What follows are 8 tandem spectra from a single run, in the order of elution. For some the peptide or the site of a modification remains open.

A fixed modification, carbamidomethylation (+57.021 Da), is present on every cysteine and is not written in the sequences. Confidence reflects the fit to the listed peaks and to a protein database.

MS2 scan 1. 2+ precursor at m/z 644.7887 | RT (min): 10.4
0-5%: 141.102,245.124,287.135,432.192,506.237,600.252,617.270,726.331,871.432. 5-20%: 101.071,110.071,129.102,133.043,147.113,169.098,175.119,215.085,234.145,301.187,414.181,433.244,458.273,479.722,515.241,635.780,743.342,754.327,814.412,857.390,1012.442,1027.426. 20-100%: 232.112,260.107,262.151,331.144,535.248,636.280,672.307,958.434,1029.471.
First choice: CVATNAHGTDSR
Reliability: 99%
Formula: C49H81N19O20S
Error: +0.2 ppm
Intensity explained: 86%
Protein: Intercellular adhesion molecule 5 (Icam5, Q60625)
What each peak is:
232.112  a2
262.151  y2
260.107  b2
1029.471  y10
636.280  parent-NH3²⁺
672.307  y6
331.144  b3
958.434  y9
535.248  y5
175.119  y1
857.390  y8
1027.426  b10
515.241  y10²⁺
743.342  y7
133.043  a1
635.780  parent-H2O²⁺
479.722  y9²⁺
110.071  Imm-H
754.327  b7
414.181  b4-H2O
1012.442  y10-NH3
506.237  y10-H2O²⁺
617.270  b6
726.331  a7
600.252  b6-NH3
287.135  ATN internal
432.192  b4
245.124  y2-NH3

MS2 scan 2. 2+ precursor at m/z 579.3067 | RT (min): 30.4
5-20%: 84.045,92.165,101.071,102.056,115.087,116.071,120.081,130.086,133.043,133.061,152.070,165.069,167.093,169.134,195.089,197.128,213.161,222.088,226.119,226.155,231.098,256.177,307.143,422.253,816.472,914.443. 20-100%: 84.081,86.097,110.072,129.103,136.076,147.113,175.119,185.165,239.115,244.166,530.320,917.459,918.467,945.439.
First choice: IVEQDTMPPK
Reliability: 25%
Other possibilities: none of these [75%]
What each peak is:
86.097  Imm-L/I
185.165  a2
244.166  y2
129.103  y1-H2O
84.081  Imm-K-NH3
945.439  y8
147.113  y1
84.045  Imm-E-H2O
213.161  b2
102.056  Imm-E
101.071  Imm-Q
914.443  b8
226.155  y2-H2O
130.086  y1-NH3

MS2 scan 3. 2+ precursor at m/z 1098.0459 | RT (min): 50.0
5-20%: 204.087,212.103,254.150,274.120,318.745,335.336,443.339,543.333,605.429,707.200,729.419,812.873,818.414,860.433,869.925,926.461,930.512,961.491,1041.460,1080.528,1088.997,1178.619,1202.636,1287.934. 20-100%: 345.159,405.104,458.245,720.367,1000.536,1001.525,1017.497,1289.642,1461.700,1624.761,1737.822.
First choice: LCALLYGDSGKPAEGGGSVTSR
Reliability: 90%
Formula: C92H151N27O33S
Error: +3.8 ppm
Intensity explained: 54%
Protein: Glutamate decarboxylase 2 (Gad2, P48320)
What each peak is:
1017.497  y11
1624.761  y17
345.159  b3
458.245  b4
1461.700  y16
1289.642  y14
1737.822  y18
720.367  y8
961.491  y20²⁺
860.433  y18-H2O²⁺
274.120  b2
812.873  y17²⁺

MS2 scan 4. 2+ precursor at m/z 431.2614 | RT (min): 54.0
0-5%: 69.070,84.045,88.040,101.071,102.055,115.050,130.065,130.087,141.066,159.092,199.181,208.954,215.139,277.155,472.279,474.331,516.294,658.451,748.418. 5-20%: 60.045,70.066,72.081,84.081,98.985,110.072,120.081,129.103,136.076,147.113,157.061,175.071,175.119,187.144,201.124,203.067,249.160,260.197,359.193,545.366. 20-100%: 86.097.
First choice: IYLLPDK
Reliability: 98%
Formula: C42H68N8O11
Error: +8.7 ppm
Intensity explained: 57%
Protein: Synaptotagmin-7 (Syt7, Q9R0N7)
What each peak is:
86.097  Imm-L/I
136.076  Imm-Y
359.193  y3
147.113  y1
70.066  Imm-P
249.160  a2
84.081  Imm-K-NH3
129.103  y1-H2O
277.155  b2
130.087  y1-NH3
748.418  y6
88.040  Imm-D
472.279  y4

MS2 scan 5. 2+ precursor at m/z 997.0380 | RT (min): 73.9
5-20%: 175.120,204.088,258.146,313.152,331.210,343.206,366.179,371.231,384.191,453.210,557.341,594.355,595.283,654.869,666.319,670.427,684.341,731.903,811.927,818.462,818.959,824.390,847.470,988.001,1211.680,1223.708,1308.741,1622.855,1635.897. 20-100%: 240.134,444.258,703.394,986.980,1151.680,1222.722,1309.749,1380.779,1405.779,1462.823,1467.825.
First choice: AAASGPASASAPAAEILLTPAR
Reliability: 99%
Formula: C86H145N25O29
Error: -1.3 ppm
Intensity explained: 58%
Protein: Integral membrane protein 2C (Itm2c, Q91VK4)
What each peak is:
1151.680  y11
1309.749  y13
1380.779  y14
1222.722  y12
444.258  y4
1467.825  y15
240.134  APA internal
343.206  y3
1635.897  y17
175.120  y1
666.319  b9-H2O
670.427  y6
818.959  y17²⁺ isotope
595.283  b8-H2O
313.152  ASGP internal
818.462  y17²⁺
824.390  b11-H2O
557.341  y5
684.341  b9

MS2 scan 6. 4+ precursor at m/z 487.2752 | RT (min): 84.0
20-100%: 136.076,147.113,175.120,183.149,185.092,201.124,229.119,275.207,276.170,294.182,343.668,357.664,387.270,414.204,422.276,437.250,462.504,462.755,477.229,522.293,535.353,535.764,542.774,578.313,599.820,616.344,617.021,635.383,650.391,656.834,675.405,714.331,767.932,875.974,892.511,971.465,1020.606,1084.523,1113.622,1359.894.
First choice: KVPSQYTHLSGLLDIFK
Reliability: 90%
Formula: C91H144N22O25
Error: +2.3 ppm
Intensity explained: 27%
Protein: Rab3 GTPase-activating protein catalytic subunit (Rab3gap1, Q80UJ7)
What each peak is:
147.113  y1
294.182  y2
522.293  y4
635.383  y5
276.170  y2-H2O
599.820  b11²⁺
136.076  Imm-Y
892.511  y8
767.932  y13²⁺

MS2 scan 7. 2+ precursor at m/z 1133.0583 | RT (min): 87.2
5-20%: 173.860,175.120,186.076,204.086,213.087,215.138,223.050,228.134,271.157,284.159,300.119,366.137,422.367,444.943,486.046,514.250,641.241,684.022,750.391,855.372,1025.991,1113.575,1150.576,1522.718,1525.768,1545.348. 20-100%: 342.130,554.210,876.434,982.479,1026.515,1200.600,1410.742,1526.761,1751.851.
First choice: LTSPDPEDPLSSYINANYIR
Reliability: 90%
Formula: C100H153N25O35
Error: +2.6 ppm
Intensity explained: 73%
Protein: Tyrosine-protein phosphatase non-receptor type 5 (Ptpn5, P54830)
What each peak is:
1410.742  y12
1751.851  y15
342.130  DPE internal
876.434  y15²⁺
554.210  PDPED internal
1200.600  y10
982.479  y17²⁺
1526.761  y13 isotope
300.119  SPD internal
1113.575  y9
1525.768  y13
750.391  y6
855.372  b8
213.087  PD internal
1025.991  y18²⁺
284.159  b3-H2O
175.120  y1
514.250  b5
215.138  b2
228.134  IN internal

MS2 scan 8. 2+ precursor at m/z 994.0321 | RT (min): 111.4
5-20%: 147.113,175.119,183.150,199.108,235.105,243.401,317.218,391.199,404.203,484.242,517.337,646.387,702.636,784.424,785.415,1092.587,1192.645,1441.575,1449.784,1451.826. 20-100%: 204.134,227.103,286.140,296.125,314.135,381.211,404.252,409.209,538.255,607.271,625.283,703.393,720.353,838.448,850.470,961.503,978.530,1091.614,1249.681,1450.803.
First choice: (-17.03)-QLSPESLGTLQFGELSLGK
Reliability: 99%
Formula: C89H143N21O30
Error: +9.4 ppm
Intensity explained: 82%
Protein: Microtubule-associated protein 1A (Map1a, Q9QYR6)
What each peak is:
1249.681  y12
296.125  SPE-H2O internal
227.103  PE internal
314.135  SPE internal
204.134  y2
978.530  y9
404.252  y4
850.470  y8
607.271  b6-H2O
538.255  b5
720.353  b7-H2O
1091.614  y10
961.503  y9-NH3
838.448  y16²⁺
409.209  b4
625.283  b6
703.393  y7
381.211  a4
1449.784  y14
317.218  y3
1192.645  y11
484.242  PESLG internal
391.199  b4-H2O
199.108  PE-CO internal
147.113  y1
646.387  y6
517.337  y5

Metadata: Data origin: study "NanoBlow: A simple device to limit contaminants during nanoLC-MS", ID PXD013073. The origin of the sample is Mus musculus. The sample: material: brain tryptic digest; dose: 100 ng peptide injected. Protein digestion was performed with trypsin. Mass spectrometer Q Exactive, fragmentation HCD.